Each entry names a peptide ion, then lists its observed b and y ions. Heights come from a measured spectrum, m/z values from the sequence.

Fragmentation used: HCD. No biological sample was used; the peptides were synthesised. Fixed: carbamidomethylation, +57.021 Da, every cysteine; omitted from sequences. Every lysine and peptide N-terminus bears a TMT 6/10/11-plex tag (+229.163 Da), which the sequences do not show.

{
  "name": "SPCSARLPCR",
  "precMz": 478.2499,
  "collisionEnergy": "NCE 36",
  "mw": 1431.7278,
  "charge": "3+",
  "mass_to_charge": [732.355,661.318,629.815,574.286,558.774,549.800,545.286,501.274,444.732,432.202,430.232,335.150,317.202,216.605,175.119],
  "intensity": [7,15,21,14,21,7,27,20,39,51,5,5,38,6,100],
  "assignment": ["b5","b4","b9++","b3","y9++","b8++","y4","b7++","b6++","y3","y7++","y2","b1","y3++","y1"]
}

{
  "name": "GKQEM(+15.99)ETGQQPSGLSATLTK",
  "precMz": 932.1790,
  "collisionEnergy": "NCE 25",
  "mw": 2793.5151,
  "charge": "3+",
  "mass_to_charge": [1203.715,973.506,849.524,796.411,732.382,691.455,602.361,477.323],
  "intensity": [67,17,33,100,17,17,33,17],
  "assignment": ["y10","b14++","y6","b10++","b9++","y4","y10++","y2"]
}

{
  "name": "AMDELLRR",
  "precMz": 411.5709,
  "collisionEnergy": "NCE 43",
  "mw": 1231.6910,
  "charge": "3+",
  "mass_to_charge": [801.458,789.401,686.431,676.317,557.388,547.275,466.753,444.304,432.248,401.233,343.719,331.220,301.207,279.198,222.656,175.119,166.114],
  "intensity": [1,2,1,18,2,76,5,5,27,4,31,4,52,23,4,100,2],
  "assignment": ["y6","b5","y5","b4","y4","b3","y7++","y3","b2","y6++","y5++","y2","b1","y4++","y3++","y1","y2++"]
}

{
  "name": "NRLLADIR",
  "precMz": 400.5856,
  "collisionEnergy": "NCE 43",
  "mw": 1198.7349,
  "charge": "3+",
  "mass_to_charge": [700.435,587.351,474.267,456.777,403.230,399.263,363.745,344.213,307.203,288.203,250.661,175.119],
  "intensity": [1,3,4,14,2,4,6,10,5,100,20,50],
  "assignment": ["y6","y5","y4","b6++","y3","b5++","b4++","b1","b3++","y2","b2++","y1"]
}

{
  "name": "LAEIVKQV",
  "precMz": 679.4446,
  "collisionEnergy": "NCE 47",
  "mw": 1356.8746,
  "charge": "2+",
  "mass_to_charge": [1015.635,944.598,815.555,755.486,702.471,656.418,603.403,556.876,543.334,414.291,343.254,246.145],
  "intensity": [3,2,3,14,8,35,20,4,100,35,49,2],
  "assignment": ["y7","y6","y5","b5","y4","b4","y3","b6++","b3","b2","b1","y2"]
}

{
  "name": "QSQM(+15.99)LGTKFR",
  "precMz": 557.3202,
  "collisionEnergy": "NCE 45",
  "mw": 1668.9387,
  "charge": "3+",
  "mass_to_charge": [950.598,837.514,780.493,720.355,679.445,674.887,573.319,549.321,475.803,445.261,419.261,390.750,358.229,340.226,322.187,175.119,120.081],
  "intensity": [14,29,5,5,5,2,95,2,18,63,15,4,77,31,15,100,28],
  "assignment": ["y6","y5","y4","b4","y3","b8++","b3","y7++","y6++","b2","y5++","y4++","b1","y3++","y2","y1","imm. F"]
}

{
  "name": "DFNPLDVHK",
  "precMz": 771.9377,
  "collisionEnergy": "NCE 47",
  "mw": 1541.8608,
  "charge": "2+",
  "mass_to_charge": [937.567,931.472,840.514,816.445,727.430,703.361,612.403,606.308,513.335,492.266,376.276,345.197],
  "intensity": [3,23,1,4,5,9,15,48,35,29,55,100],
  "assignment": ["y6","b6","y5","b5","y4","b4","y3","b3","y2","b2","y1","b1"]
}

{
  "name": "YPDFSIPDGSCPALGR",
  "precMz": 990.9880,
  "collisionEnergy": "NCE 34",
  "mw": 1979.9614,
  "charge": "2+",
  "mass_to_charge": [1588.742,1468.662,1376.663,1229.594,1164.578,1142.562,1029.478,952.498,932.425,839.414,817.398,794.875,760.377,752.382,673.345,605.313,515.243,513.314,490.286,416.262,393.234,345.224,232.140,175.119],
  "intensity": [16,2,17,5,17,4,44,26,2,19,83,2,1,7,3,50,1,11,2,1,100,2,4,8],
  "assignment": ["y15","b11","y13","y12","b8","y11","y10","b6","y9","b5","y8","y15++","y7","b4","y6","b3","y10++","y5","b2","y4","b1","y3","y2","y1"]
}

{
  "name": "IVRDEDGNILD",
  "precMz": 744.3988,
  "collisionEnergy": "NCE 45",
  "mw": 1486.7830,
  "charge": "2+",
  "mass_to_charge": [1128.585,1014.542,957.520,842.493,713.451,598.424,564.796,507.775,479.264,442.323,421.750,343.254,247.129,134.045],
  "intensity": [46,15,40,9,10,9,100,30,89,49,22,61,14,3],
  "assignment": ["b8","b7","b6","b5","b4","b3","b8++","b7++","b6++","b2","b5++","b1","y2","y1"]
}

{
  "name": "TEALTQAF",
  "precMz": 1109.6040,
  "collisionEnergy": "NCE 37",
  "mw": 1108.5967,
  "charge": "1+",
  "mass_to_charge": [944.525,873.488,745.429,644.382,531.298,460.260,331.218,166.086],
  "intensity": [3,14,22,52,100,86,18,2],
  "assignment": ["b7","b6","b5","b4","b3","b2","b1","y1"]
}